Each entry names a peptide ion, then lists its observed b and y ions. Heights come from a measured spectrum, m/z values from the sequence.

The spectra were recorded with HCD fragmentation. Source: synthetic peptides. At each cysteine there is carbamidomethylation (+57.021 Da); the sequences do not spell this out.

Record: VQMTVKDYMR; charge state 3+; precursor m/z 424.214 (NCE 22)
175.119 : 4 y1
228.134 : 17 b2
306.159 : 1 y2
356.676 : 4 y5++
406.210 : 5 y6++
456.734 : 12 y7++
469.223 : 3 y3
522.254 : 100 y8++
584.250 : 9 y4
586.284 : 53 y9++
712.345 : 7 y5
811.413 : 2 y6
912.461 : 2 y7

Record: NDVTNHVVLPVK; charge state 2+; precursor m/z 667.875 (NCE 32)
147.113 : 43 y1
230.077 : 49 b2
246.181 : 9 y2
329.146 : 28 b3
343.234 : 100 y3
396.261 : 5 y7++
430.193 : 6 b4
440.220 : 2 b8++
453.282 : 2 y8++
456.318 : 29 y4
496.762 : 4 b9++
503.806 : 14 y9++
545.288 : 7 b10++
553.340 : 27 y10++
555.386 : 14 y5
610.854 : 10 y11++
654.455 : 18 y6
681.295 : 24 b6
780.363 : 31 b7
791.514 : 18 y7
879.432 : 53 b8
905.557 : 20 y8
992.516 : 74 b9
1006.604 : 51 y9
1105.673 : 10 y10
1188.637 : 11 b11

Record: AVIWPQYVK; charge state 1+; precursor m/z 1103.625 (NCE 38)
147.113 : 35 y1
171.113 : 100 b2
246.181 : 24 y2
284.197 : 50 b3
409.245 : 67 y3
470.276 : 20 b4
537.303 : 17 y4
634.356 : 96 y5
820.435 : 10 y6

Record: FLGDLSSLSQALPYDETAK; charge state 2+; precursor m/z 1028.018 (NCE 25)
147.113 : 2 y1
218.150 : 1 y2
261.160 : 7 b2
318.181 : 1 b3
319.198 : 5 y3
433.208 : 13 b4
448.240 : 4 y4
546.292 : 7 b5
563.267 : 5 y5
633.324 : 5 b6
720.356 : 6 b7
726.330 : 2 y6
823.383 : 100 y7
833.440 : 7 b8
897.941 : 1 y17++
920.472 : 2 b9
936.467 : 24 y8
1007.504 : 20 y9
1048.531 : 4 b10
1119.568 : 10 b11
1135.563 : 11 y10
1222.595 : 39 y11
1232.652 : 12 b12
1335.679 : 11 y12
1422.711 : 14 y13
1509.743 : 20 y14
1622.827 : 4 y15
1737.854 : 1 y16
1794.876 : 3 y17

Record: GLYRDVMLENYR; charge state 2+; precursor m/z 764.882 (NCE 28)
171.113 : 13 b2
175.119 : 65 y1
338.182 : 10 y2
452.225 : 100 y3
490.277 : 32 b4
581.268 : 28 y4
596.295 : 10 b10++
598.298 : 7 y9++
605.304 : 65 b5
677.827 : 9 b11++
679.830 : 10 y10++
694.352 : 40 y5
704.373 : 18 b6
736.372 : 21 y11++
825.392 : 52 y6
835.413 : 37 b7
924.461 : 64 y7
948.497 : 45 b8
1039.488 : 61 y8
1077.540 : 95 b9
1191.583 : 30 b10
1354.646 : 31 b11

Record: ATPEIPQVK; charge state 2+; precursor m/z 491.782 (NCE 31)
147.113 : 5 y1
173.092 : 10 b2
236.150 : 1 y4++
246.181 : 4 y2
357.213 : 1 y6++
374.240 : 1 y3
399.187 : 1 b4
405.740 : 100 y7++
456.263 : 1 y8++
471.293 : 46 y4
584.377 : 24 y5
713.419 : 17 y6
810.472 : 24 y7

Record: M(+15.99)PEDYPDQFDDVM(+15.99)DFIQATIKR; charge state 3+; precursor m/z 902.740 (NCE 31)
175.119 : 28 y1
245.095 : 31 b2
303.214 : 13 y2
358.724 : 4 y6++
374.138 : 19 b3
415.266 : 10 y7++
416.298 : 14 y3
488.801 : 15 y8++
489.165 : 34 b4
517.346 : 24 y4
546.314 : 7 y9++
588.383 : 49 y5
619.832 : 19 y10++
652.228 : 52 b5
669.366 : 12 y11++
716.441 : 91 y6
726.879 : 10 y12++
784.393 : 10 y13++
829.525 : 53 y7
857.927 : 8 y14++
864.308 : 14 b7
921.956 : 9 y15++
976.594 : 37 y8
992.367 : 28 b8
1027.996 : 100 y17++
1091.621 : 50 y9
1109.528 : 18 y18++
1167.041 : 13 y19++
1238.656 : 28 y10
1337.725 : 11 y11
1369.489 : 18 b11
1452.752 : 7 y12
1567.778 : 12 y13

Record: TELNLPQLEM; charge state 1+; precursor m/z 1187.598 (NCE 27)
458.225 : 13 b4
571.309 : 18 b5
617.296 : 100 y5
730.380 : 9 y6
909.504 : 9 b8
1038.547 : 5 b9

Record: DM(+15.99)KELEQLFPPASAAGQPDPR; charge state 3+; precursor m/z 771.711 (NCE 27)
175.119 : 3 y1
272.172 : 77 y2
335.169 : 3 y6++
445.700 : 8 b7++
484.251 : 6 y4
502.242 : 8 b8++
520.207 : 3 b4
533.767 : 4 y11++
575.776 : 4 b9++
582.294 : 100 y12++
624.302 : 4 b10++
633.291 : 3 b5
669.331 : 9 y6
740.369 : 10 y7
811.406 : 5 y8
890.392 : 10 b7
898.438 : 11 y9
1003.477 : 14 b8
1066.528 : 17 y11
1150.545 : 31 b9
1163.580 : 30 y12

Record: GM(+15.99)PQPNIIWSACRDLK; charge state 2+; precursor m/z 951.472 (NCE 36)
147.113 : 4 y1
205.064 : 34 b2
260.197 : 15 y2
430.175 : 7 b4
691.356 : 15 y5
736.888 : 37 y12++
762.393 : 6 y6
849.425 : 45 y7
1035.504 : 77 y8
1148.588 : 53 y9
1261.672 : 15 y10
1472.768 : 100 y12

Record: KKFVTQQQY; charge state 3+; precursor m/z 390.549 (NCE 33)
129.102 : 71 b2++
182.081 : 100 y1
257.197 : 15 b2
302.694 : 10 b5++
366.724 : 28 b6++
404.266 : 10 b3
430.753 : 12 b7++
503.334 : 27 b4
604.382 : 14 b5
732.440 : 15 b6
860.499 : 5 b7

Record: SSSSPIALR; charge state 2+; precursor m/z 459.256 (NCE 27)
175.071 : 32 b2
175.119 : 11 y1
262.103 : 3 b3
285.192 : 48 y5++
288.203 : 4 y2
328.708 : 7 y6++
349.135 : 2 b4
359.240 : 12 y3
372.224 : 2 y7++
472.324 : 12 y4
569.377 : 100 y5
656.409 : 34 y6
743.441 : 68 y7
830.473 : 3 y8